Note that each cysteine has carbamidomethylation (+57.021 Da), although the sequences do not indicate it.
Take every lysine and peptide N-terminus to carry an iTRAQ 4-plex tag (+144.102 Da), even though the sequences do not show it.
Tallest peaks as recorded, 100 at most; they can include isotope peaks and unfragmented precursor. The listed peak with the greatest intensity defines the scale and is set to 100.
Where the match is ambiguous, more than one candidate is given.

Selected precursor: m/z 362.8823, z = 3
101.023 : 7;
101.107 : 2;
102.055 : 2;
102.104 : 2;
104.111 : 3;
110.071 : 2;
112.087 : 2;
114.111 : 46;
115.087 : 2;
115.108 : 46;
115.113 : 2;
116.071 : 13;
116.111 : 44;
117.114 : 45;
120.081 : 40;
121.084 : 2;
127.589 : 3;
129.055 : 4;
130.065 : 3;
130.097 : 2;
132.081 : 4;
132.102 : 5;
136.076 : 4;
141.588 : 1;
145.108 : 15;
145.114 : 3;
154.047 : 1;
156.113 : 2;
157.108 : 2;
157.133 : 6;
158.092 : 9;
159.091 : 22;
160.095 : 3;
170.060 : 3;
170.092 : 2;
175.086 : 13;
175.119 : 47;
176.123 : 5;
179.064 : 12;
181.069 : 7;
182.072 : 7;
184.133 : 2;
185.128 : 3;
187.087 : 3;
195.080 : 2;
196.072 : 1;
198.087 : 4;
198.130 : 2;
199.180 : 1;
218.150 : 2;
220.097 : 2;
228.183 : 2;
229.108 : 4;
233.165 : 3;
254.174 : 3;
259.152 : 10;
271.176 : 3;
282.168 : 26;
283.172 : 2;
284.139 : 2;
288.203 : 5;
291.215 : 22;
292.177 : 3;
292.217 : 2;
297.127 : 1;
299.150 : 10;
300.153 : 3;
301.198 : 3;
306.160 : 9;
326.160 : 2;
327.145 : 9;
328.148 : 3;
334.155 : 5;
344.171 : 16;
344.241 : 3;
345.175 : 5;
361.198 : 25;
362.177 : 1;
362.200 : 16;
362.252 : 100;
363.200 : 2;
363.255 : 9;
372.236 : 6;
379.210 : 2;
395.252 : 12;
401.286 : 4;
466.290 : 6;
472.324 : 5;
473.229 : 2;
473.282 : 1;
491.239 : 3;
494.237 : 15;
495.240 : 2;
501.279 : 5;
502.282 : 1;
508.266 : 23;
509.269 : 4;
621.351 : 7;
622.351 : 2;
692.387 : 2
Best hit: HLALFWR
ID confidence: high
Also possible: none in contention
Explained intensity: 57%
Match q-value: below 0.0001
Protein's organism: Mus musculus
Stretches of unproven order: none
Assignments:
y(1): 175.12
reporter ion: 114.11
reporter ion: 115.11
reporter ion: 117.11
reporter ion: 116.11
imm(F): 120.08
b(1): 282.17
y(2): 361.20
y(3): 508.27
imm(W): 159.09
y(2)-NH3: 344.17
tag ion: 145.11
b(2): 395.25
int(FW-CO): 306.16
y(1)-NH3: 158.09
y(4): 621.35
b(3): 466.29
int(LA-CO): 157.13
y(2)-NH3 iso1: 345.18
y(1) iso1: 176.12
int(FW): 334.16
y(3) iso1: 509.27
a(1): 254.17
y(3)-NH3: 491.24
int(LA): 185.13
imm(W) iso1: 160.10
imm(R-NH3): 112.09
y(1)-H2O: 157.11
y(5): 692.39
imm(F) iso1: 121.08
b(2)^2: 198.13
y(4) iso1: 622.35
imm(H): 110.07
reporter ion: 115.11
b(1) iso1: 283.17
b(1)^2: 141.59

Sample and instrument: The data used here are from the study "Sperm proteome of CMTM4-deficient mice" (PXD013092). The origin of the sample is Mus musculus. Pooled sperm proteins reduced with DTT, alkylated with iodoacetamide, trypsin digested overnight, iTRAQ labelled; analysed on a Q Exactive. Sample conditions: material: sperm; itraq mix: Cmtm4 knockout and wild type. The protein sample was treated with trypsin for digestion. Instrument | Q Exactive.